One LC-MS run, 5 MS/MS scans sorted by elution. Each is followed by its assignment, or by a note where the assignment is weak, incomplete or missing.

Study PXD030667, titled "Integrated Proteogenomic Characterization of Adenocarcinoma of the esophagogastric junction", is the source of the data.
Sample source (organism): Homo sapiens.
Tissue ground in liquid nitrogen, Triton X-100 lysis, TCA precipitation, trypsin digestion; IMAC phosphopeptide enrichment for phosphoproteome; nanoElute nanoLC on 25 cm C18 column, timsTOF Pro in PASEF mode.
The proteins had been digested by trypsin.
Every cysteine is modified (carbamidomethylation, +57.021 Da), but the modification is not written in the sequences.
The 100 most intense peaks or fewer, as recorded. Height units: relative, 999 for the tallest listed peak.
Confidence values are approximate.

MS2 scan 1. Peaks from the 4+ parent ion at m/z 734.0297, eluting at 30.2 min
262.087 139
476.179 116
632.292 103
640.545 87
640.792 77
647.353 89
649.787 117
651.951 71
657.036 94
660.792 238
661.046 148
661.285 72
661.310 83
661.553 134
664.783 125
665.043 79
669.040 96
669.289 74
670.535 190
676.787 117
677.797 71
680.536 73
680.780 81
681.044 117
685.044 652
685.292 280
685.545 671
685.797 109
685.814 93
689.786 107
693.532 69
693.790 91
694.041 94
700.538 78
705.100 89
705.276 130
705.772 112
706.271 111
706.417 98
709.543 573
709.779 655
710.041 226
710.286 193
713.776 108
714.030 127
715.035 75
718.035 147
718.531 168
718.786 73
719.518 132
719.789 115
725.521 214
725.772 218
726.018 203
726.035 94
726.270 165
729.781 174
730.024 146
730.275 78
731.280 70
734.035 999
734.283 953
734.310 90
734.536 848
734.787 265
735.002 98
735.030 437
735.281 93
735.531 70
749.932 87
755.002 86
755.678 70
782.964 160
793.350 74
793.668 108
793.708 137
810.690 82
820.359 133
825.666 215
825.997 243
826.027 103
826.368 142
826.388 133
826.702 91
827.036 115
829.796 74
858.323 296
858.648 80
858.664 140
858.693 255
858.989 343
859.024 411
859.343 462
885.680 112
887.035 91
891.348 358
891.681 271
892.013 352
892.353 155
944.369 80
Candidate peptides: no peptide assigned

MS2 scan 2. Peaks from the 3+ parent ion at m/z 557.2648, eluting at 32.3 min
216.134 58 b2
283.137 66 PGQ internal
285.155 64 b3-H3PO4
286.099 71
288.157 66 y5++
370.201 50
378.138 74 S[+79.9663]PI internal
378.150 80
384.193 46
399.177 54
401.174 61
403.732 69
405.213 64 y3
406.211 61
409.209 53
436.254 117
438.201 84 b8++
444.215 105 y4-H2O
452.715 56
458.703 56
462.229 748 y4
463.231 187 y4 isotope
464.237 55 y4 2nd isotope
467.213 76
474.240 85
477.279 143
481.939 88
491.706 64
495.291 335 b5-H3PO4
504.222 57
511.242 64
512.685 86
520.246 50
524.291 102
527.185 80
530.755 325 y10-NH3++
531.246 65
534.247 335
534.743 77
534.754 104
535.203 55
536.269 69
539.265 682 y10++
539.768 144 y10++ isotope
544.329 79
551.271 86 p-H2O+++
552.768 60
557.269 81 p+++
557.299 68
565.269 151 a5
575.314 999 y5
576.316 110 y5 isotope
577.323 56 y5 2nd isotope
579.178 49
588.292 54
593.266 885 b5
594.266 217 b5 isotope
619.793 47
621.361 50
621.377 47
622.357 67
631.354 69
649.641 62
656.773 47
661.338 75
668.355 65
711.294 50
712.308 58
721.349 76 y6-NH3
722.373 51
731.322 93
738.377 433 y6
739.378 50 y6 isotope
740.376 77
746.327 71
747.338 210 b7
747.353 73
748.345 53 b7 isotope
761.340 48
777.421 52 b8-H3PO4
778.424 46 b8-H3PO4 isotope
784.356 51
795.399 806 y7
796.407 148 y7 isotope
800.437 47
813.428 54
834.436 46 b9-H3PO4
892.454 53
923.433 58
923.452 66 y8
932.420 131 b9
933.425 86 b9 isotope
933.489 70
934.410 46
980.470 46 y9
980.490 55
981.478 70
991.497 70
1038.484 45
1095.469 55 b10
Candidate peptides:
1. SKS[+79.9663]PIPGQGYLGTER (fairly confident, 95%)
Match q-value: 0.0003 | Protein: Nuclear receptor corepressor 1 (NCOR1, O75376) | Protein positions: 2335-2349

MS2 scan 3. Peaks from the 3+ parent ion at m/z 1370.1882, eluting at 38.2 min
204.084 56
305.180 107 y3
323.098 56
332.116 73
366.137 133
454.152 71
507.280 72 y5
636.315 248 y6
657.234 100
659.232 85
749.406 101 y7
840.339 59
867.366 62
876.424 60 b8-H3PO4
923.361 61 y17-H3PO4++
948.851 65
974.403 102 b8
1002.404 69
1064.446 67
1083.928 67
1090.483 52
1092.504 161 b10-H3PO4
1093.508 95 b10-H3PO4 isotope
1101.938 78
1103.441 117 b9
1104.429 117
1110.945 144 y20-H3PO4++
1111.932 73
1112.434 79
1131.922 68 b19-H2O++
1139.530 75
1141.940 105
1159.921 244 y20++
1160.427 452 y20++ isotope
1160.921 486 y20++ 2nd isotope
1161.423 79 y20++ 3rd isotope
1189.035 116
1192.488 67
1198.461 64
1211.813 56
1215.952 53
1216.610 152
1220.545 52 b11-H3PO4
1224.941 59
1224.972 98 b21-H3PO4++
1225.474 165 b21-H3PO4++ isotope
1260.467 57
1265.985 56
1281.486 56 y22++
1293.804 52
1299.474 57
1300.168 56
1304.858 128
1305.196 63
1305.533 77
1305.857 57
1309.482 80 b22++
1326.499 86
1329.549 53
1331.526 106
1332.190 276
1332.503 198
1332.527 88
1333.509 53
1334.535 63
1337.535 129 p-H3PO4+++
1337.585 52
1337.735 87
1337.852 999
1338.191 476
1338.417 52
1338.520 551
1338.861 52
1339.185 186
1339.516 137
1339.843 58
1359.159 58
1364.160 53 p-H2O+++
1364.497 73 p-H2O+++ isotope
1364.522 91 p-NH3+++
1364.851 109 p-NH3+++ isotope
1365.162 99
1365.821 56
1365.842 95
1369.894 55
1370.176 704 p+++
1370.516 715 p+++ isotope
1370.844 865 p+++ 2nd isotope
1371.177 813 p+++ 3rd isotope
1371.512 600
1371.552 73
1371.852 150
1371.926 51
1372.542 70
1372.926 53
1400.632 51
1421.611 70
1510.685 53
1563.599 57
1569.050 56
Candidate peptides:
1. TINNQHS[+79.9663]VESQDNDQPDYDS[+79.9663]VAS[+79.9663]DEDTDLETTASK (doubtful, 35%)
2. T[+79.9663]INNQHSVESQDNDQPDYDS[+79.9663]VAS[+79.9663]DEDTDLETTASK (doubtful, 30%)
3. T[+79.9663]INNQHSVESQDNDQPDY[+79.9663]DSVAS[+79.9663]DEDTDLETTASK (doubtful, 10%)
4. TINNQHS[+79.9663]VESQDNDQPDY[+79.9663]DSVAS[+79.9663]DEDTDLETTASK (doubtful, 10%)
Same sequence; the site is what is uncertain.

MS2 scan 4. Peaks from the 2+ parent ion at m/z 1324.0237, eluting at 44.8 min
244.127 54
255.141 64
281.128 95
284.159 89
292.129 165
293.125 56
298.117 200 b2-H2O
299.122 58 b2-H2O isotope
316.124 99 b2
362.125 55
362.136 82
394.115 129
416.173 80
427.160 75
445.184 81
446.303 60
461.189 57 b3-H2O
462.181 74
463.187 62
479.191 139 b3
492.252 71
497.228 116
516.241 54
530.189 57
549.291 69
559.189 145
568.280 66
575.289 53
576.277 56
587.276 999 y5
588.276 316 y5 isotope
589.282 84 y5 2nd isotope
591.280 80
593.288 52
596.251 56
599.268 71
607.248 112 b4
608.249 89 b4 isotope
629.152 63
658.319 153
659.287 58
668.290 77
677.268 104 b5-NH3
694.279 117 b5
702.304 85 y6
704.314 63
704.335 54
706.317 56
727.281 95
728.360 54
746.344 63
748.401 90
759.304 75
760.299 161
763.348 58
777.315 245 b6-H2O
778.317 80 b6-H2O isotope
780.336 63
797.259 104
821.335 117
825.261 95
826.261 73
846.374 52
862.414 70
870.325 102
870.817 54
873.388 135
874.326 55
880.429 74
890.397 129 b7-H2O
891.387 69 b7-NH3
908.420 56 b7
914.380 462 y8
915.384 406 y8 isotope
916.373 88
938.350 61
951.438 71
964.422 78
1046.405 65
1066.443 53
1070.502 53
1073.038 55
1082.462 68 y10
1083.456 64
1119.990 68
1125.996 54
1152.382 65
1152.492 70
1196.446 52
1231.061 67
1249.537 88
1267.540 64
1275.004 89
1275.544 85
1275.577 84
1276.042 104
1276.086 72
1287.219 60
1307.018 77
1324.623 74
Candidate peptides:
1. EWYQSTIPQS[+79.9663]PS[+79.9663]PAPDDPEEGR picked at isotope +1 (leaning, 80%)
2. EWYQST[+79.9663]IPQS[+79.9663]PSPAPDDPEEGR picked at isotope +1 (doubtful, 10%)
Same sequence; the site is what is uncertain.
Protein: 3',5'-cyclic-AMP phosphodiesterase 4D (PDE4D, Q08499) | Protein positions: 706-727

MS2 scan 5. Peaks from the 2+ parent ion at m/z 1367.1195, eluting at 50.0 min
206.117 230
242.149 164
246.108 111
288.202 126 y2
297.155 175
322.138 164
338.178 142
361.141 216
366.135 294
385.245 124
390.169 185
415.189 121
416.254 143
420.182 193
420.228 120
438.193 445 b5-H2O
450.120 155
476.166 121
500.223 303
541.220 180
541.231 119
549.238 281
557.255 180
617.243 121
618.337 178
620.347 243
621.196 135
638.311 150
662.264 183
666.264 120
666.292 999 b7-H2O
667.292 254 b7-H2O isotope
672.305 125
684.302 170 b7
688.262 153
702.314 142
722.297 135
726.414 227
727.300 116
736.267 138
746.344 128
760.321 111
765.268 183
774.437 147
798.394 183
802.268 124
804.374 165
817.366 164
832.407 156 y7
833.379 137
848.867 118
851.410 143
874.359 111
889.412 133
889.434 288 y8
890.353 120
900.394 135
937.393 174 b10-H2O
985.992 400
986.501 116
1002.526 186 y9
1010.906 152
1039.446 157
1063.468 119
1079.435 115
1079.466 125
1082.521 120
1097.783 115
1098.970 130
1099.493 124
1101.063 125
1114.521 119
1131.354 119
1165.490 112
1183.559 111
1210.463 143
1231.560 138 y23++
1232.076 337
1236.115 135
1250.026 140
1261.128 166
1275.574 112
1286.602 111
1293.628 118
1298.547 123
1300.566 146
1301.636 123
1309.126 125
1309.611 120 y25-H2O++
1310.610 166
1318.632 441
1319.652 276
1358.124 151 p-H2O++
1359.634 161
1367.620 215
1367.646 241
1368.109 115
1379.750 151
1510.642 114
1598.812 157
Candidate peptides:
1. PSSPSPMPSST[+79.9663]PSPSLNLGNTEEAIR (doubtful, 25%)
2. PSSPSPMPSS[+79.9663]TPSPSLNLGNTEEAIR (doubtful, 20%)
3. PSSPSPMPS[+79.9663]STPSPSLNLGNTEEAIR (doubtful, 10%)
4. PSSPS[+79.9663]PMPSSTPSPSLNLGNTEEAIR (doubtful, 10%)
Same sequence; the site is what is uncertain.